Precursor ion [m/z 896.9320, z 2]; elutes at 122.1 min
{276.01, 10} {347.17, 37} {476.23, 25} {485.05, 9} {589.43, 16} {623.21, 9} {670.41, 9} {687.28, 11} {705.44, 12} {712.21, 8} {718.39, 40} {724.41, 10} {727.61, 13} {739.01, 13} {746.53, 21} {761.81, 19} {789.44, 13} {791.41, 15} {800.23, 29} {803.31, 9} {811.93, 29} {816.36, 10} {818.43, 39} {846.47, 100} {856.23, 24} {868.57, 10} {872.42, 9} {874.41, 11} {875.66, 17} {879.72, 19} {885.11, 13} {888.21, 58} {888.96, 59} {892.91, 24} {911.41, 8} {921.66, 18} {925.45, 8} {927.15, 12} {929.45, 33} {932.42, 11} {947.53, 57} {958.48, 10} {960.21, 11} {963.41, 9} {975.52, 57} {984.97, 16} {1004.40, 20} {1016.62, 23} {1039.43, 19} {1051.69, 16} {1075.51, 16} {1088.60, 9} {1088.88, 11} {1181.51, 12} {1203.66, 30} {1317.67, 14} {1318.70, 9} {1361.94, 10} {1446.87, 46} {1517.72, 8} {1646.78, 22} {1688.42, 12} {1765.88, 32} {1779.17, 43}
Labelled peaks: 347.17 is y(3) +AEK; 476.23 is y(4) +E; 589.43 is y(5) +L; 718.39 is y(6) +E; 789.44 is y(7) +A; 846.47 is y(8) +G; 975.52 is y(9) +E; 1088.60 is y(10) +L; 811.93 is y(14)++; 868.57 is y(15)++ +L; 705.44 is b(6); 818.43 is b(7) +L; 947.53 is b(8) +E; 1004.40 is b(9) +G; 1075.51 is b(10) +A; 1317.67 is b(12) +EL; 1446.87 is b(13) +E; 1517.72 is b(14) +A; 1646.78 is b(15) +E; 958.48 is y(9)-NH3; 687.28 is b(6)-H2O; 929.45 is b(8)-H2O; 888.21 is prec-H2O++; 1318.70 is b(12) M+1
Peptide candidates:
#1 GLTC(+57.02)C(+57.02)LLEGAELEAEK: 0.99
Modifications: carbamidomethylation on C4 and carbamidomethylation on C5
Calculated mass: 1791.8383 Da
Share of listed intensity explained: 51%
Cleavages seen: 12 of 15
Order taken from the database: T3-L6

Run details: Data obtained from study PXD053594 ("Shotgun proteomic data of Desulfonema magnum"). The biological material was derived from Desulfonema magnum str. Montpellier. Sample details: material: cells; medium: 4-hydroxybenzoate; extract: whole-cell lysate, in-solution tryptic digest (shotgun). Digestion was done with trypsin. These spectra were measured on Bruker Daltonics amaZon series. Fragment m/z values are accurate only to about 0.5.